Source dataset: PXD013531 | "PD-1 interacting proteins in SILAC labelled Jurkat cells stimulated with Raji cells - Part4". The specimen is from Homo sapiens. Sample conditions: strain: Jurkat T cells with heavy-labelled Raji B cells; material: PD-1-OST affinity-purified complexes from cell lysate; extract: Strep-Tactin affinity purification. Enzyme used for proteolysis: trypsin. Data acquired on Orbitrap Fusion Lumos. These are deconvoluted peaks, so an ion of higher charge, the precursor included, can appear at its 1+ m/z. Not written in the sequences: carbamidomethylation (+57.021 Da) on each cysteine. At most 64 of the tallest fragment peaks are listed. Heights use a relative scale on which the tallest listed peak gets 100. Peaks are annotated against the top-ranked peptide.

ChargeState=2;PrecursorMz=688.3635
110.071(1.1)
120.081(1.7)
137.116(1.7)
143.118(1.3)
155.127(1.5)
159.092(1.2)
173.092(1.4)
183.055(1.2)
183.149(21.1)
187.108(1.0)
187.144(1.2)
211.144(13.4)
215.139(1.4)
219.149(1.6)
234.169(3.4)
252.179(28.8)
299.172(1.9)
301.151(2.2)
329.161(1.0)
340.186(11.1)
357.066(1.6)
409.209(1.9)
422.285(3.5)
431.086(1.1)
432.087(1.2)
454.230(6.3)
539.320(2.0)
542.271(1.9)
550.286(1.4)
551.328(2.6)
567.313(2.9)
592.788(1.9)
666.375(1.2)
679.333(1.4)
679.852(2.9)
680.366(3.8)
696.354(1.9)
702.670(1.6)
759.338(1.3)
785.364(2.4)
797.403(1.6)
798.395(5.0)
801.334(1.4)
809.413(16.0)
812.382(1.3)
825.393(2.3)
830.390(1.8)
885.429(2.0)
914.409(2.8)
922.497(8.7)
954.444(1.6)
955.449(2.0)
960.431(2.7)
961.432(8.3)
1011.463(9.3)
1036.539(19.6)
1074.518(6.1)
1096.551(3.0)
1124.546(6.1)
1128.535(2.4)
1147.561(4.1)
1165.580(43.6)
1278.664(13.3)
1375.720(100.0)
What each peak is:
155.127 y1
252.179 y2
422.285 y4
551.328 y5
680.366 y6
809.413 y7
922.497 y8
1036.539 y9
1165.580 y10
1278.664 y11
211.144 b2
340.186 b3
454.230 b4
567.313 b5
696.354 b6
825.393 b7
954.444 b8
1011.463 b9
1124.546 b10
137.116 y1-H2O
234.169 y2-H2O
1147.561 y10-H2O
550.286 b5-NH3
679.333 b6-NH3
183.149 a2
539.320 a5
797.403 a7
1096.551 a10
679.852 prec-NH3++
1375.720 prec
Call: PLENLEEEGLPK(+8.01)
Match confidence: 0.99
Modified residues: a heavy SILAC label on K12; Precursor error: +0.2 ppm; Cleavages seen: 11 of 11; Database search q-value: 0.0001; Source protein: 26S proteasome non-ATPase regulatory subunit 6 (PSMD6, Q15008)